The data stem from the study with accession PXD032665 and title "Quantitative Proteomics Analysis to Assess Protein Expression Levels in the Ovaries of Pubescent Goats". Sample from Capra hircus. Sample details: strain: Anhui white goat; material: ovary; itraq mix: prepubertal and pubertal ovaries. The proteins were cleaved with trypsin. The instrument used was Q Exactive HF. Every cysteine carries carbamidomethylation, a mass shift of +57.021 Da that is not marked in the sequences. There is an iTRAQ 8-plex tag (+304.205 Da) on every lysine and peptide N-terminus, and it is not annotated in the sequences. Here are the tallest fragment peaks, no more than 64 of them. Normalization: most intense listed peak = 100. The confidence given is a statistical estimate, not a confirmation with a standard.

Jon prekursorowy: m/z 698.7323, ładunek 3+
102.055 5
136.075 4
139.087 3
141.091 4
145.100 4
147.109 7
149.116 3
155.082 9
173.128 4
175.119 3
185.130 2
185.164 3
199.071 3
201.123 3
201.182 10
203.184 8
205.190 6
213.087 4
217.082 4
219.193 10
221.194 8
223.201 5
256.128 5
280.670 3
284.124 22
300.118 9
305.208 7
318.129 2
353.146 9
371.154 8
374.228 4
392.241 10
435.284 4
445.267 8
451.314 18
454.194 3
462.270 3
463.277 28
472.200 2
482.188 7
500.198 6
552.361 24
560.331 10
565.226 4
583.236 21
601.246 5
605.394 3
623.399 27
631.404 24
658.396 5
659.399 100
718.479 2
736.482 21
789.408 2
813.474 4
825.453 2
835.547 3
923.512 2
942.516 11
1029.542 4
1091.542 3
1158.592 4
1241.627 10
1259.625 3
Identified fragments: 102.055 = E immonium, 155.082 = internal PG, 173.128 = internal TV-CO, 199.071 = internal ES-H2O, 201.123 = internal TV, 217.082 = internal ES, 284.124 = internal PGE, 300.118 = internal SET-H2O, 305.208 = tag ion, 318.129 = internal SET, 371.154 = internal PGES, 392.241 = b1, 435.284 = a2, 445.267 = b2-H2O, 451.314 = y1, 463.277 = b2, 500.198 = internal PGESE, 552.361 = y2, 560.331 = b3, 601.246 = internal PGESET, 605.394 = y3-H2O, 623.399 = y3, 631.404 = a4, 659.399 = b4, 718.479 = y4-H2O, 736.482 = y4, 813.474 = b6, 835.547 = y5, 942.516 = b7, 1029.542 = b8, 1158.592 = b9, 1241.627 = b10-H2O, 1259.625 = b10
Proposed sequence: SAPVPGESETVIATK
Probability correct: 99%
Modifications: only the fixed ones | Matched intensity: 72% | Bond coverage: 13 of 14 | Observed mass: 2093.175 Da | Order not shown by the fragments: P5-G6